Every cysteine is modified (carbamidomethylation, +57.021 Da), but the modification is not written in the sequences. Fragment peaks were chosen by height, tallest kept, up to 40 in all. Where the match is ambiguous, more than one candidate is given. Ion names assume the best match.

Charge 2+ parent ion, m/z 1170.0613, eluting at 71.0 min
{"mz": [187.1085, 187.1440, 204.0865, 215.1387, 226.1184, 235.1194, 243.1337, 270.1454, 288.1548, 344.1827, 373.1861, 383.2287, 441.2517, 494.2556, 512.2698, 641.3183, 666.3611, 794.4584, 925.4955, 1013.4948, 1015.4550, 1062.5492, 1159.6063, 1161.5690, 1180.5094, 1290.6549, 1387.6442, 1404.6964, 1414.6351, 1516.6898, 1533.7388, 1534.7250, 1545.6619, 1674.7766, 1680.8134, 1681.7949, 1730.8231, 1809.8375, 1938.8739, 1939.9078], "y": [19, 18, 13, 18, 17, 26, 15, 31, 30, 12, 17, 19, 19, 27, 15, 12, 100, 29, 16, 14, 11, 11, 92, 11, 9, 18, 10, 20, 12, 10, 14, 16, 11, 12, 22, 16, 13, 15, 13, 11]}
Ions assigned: y3 +FFK at 441.2517 | y5 +PQ at 666.3611 | y6 +K at 794.4584 | y7 +M at 925.4955 | y8 +H at 1062.5492 | y9 +P at 1159.6063 | y10 +M at 1290.6549 | y11 +N at 1404.6964 | y12 +E at 1533.7388 | y13 +F at 1680.8134 | y14 +E at 1809.8375 | y15 +E at 1938.8739 | b2 +SV at 187.1085 | b3 +T at 288.1548 | b10 at 1180.5094 | b12 +PH at 1414.6351 | b13 +M at 1545.6619 | y11-NH3 at 1387.6442 | y12-NH3 at 1516.6898 | b3-H2O at 270.1454 | b4-H2O at 383.2287 | b5-H2O at 512.2698 | b6-H2O at 641.3183 | prec-NH3^2+ at 1161.5690 | int(TL-CO) at 187.1440 | int(TL) at 215.1387 | int(PQ) at 226.1184 | int(PH) at 235.1194 | int(LE) at 243.1337 | int(TLE) at 344.1827 | int(PQF) at 373.1861 | int(PHMK) at 494.2556
Best match: SVTLEEFENMPHMKPQFFK
Estimated confidence: 0.99
Mods: none | Formula: C107H159N25O30S2 | Calculated monoisotopic mass: 2338.1126 Da | Mass error: -2.0 ppm | Share of listed intensity explained: 87% | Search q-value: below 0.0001 | From protein: Transglutaminase-like domain-containing protein (DPMN_165243, A0A9D4EVQ6) | Neutral mass: 2338.108 Da | Order not fixed by the main ion series: S1-V2, P15-Q16, F17-K19

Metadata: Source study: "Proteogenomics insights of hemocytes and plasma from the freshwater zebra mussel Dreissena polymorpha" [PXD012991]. In terms of species, the sample is from Dreissena polymorpha. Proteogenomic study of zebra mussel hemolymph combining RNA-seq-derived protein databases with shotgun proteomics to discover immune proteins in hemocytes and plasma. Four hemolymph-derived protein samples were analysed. Proteins were proteolysed with trypsin. Tandem mass spectra were obtained on Q Exactive.